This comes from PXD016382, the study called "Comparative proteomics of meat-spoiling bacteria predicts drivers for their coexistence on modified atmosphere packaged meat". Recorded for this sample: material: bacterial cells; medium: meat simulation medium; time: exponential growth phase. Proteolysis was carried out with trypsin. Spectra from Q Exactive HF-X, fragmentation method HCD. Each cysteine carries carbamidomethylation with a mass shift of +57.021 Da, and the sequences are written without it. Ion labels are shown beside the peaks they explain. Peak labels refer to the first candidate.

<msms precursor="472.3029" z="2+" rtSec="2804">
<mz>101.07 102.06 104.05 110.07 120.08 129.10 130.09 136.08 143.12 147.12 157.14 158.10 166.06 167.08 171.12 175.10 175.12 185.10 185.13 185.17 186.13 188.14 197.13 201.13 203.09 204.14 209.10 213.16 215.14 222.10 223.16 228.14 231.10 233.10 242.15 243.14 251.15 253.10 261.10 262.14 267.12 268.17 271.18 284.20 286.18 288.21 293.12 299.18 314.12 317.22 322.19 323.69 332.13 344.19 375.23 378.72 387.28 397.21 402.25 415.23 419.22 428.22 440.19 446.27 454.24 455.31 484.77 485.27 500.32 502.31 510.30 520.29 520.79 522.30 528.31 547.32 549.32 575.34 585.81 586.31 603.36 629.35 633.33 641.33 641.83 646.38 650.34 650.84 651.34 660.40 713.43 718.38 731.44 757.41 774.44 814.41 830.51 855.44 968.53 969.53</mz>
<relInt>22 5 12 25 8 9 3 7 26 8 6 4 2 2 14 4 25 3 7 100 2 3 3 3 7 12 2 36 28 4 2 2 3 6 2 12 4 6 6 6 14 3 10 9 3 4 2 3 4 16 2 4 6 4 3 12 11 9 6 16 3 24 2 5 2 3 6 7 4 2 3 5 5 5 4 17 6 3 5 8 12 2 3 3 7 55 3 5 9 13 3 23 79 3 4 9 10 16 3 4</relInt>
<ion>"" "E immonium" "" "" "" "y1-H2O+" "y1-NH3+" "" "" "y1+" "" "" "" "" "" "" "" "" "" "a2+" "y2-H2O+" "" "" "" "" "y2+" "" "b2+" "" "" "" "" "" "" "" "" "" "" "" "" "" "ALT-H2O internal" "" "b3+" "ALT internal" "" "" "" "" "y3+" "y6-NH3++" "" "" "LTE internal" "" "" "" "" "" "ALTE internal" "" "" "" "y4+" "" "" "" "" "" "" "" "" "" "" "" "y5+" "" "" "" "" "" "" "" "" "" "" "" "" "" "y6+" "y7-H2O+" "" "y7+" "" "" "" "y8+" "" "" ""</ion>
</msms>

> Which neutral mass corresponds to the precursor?
942.591 Da, i.e. (m/z − 1.00728) × 2.

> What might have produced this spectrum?
- LVALTEIGK: almost certain
Likely co-fragmented peptide: IEMALHDTDVLR/3 at m/z 471.59, with y1+ 175.12, b2+ 243.14, y2+ 288.21, y3+ 387.28, y4+ 502.31, y5+ 603.36, y6+ 718.38, y7+ 855.44, y8+ 968.53